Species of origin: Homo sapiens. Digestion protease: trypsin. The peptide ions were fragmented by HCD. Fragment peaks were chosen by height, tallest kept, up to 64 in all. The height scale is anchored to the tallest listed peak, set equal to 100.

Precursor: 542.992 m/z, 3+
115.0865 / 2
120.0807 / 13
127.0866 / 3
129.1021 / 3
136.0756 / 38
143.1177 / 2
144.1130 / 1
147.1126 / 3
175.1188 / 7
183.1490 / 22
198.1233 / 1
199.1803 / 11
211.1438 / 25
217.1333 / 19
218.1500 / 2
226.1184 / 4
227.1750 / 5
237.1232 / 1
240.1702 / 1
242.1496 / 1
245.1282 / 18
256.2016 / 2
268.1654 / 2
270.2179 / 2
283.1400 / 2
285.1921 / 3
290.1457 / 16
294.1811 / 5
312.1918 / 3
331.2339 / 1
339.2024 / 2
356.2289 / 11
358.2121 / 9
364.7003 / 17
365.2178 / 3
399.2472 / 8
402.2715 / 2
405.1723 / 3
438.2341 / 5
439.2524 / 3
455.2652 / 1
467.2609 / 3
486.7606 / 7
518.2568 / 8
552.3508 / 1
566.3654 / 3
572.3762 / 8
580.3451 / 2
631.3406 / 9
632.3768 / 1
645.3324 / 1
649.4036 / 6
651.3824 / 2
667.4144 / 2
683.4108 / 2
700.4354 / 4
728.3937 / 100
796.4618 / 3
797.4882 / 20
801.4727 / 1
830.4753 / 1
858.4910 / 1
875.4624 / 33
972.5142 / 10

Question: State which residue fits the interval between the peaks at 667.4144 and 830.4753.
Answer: The difference is 163.0609, which corresponds to tyrosine (Y), residue mass 163.0633.

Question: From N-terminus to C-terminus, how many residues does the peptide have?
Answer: Its length is 15 residues.

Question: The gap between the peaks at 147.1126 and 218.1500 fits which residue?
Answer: Gap 71.0374: alanine (A), residue mass 71.0371.

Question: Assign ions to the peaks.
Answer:
147.1126 → y_1 +K
218.1500 → y_2 +A
331.2339 → y_3 +L
402.2715 → y_4 +A
572.3762 → y_6 +GL
700.4354 → y_7 +Q
797.4882 → y_8 +P
399.2472 → y_8²⁺
285.1921 → b_2 +[+43.0058]-KL
356.2289 → b_3 +A
566.3654 → b_5 +PI
667.4144 → b_6 +T
830.4753 → b_7 +Y
129.1021 → y_1-H2O
683.4108 → y_7-NH3
268.1654 → b_2-NH3
339.2024 → b_3-NH3
649.4036 → b_6-H2O
455.2652 → b_8-H2O²⁺
144.1130 → a_1
242.1496 → GLA internal
283.1400 → PQG internal
294.1811 → PIT-H2O internal
312.1918 → PIT internal
467.2609 → PQGLA internal
580.3451 → PQGLAL internal
136.0756 → immonium Y

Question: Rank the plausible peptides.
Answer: [+43.0058]-KLAPITYPQGLALAK
Match confidence: near certain, 99%
Could also be: nothing close

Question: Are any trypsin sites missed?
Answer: 1 missed, following K1.